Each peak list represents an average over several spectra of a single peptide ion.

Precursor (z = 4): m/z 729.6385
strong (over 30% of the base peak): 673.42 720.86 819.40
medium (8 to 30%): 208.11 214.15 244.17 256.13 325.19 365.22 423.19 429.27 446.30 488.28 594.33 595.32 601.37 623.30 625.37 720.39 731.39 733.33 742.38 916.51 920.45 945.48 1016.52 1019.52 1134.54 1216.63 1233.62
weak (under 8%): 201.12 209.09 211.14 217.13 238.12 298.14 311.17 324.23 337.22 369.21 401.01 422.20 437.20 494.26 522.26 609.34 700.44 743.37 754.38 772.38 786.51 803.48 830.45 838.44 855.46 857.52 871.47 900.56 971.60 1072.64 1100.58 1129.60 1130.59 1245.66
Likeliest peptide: ATTITSGGTPVQIDNTAGSATANLGAVSLVK, 0.45; [+71.0371]-TTITSGGTPVQIDNTAGSATANLGAVSLVK, 0.10
More than one peptide fits the precursor and some of the fragments.
Matched peaks, taking the likeliest candidate: {"y_4": 446.30, "y_7": 673.42, "y_7 2+": 337.22, "y_8": 786.51, "y_9": 900.56, "y_10": 971.60, "y_11": 1072.64, "b_5": 488.28, "y_4-NH3": 429.27, "b_3-H2O": 256.13, "b_4-H2O": 369.21, "b_9-H2O": 772.38}

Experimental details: The sample comes from Escherichia coli. The method of fragmentation was HCD.